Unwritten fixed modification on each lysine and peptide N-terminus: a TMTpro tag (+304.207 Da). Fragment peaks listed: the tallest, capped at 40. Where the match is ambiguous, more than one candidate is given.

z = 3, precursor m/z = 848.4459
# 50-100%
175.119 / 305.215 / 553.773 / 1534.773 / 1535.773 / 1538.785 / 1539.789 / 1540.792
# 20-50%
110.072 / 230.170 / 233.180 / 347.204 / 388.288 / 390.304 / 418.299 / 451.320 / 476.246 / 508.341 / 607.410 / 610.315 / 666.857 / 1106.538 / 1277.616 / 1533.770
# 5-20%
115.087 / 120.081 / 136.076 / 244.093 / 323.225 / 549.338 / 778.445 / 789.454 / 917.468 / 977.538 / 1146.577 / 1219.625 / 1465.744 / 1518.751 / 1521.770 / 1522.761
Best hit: RVNDSDDLIMTENEVGK
Match probability: 0.90
Mods: only the fixed ones | Monoisotopic mass: 2542.3194 Da | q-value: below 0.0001 | From protein: Death-inducer obliterator 1 (DIDO1, Q9BTC0) | Location: 685-701 | Taxon: Homo sapiens
Fragment matches: cleaved tag at 305.215, y1 at 451.320, y2 at 508.341, b7^2 at 553.773, y3 at 607.410, b8^2 at 610.315, b9^2 at 666.857, b4 at 789.454, b7 at 1106.538, b8 at 1219.625

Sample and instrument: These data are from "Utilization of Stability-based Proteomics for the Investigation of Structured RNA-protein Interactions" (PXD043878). Derived from Homo sapiens. Experimental condition: strain: LNCaP; material: nuclear lysate. The digestion used trypsin. Tandem mass spectra were obtained on Orbitrap Exploris 480 by means of HCD fragmentation.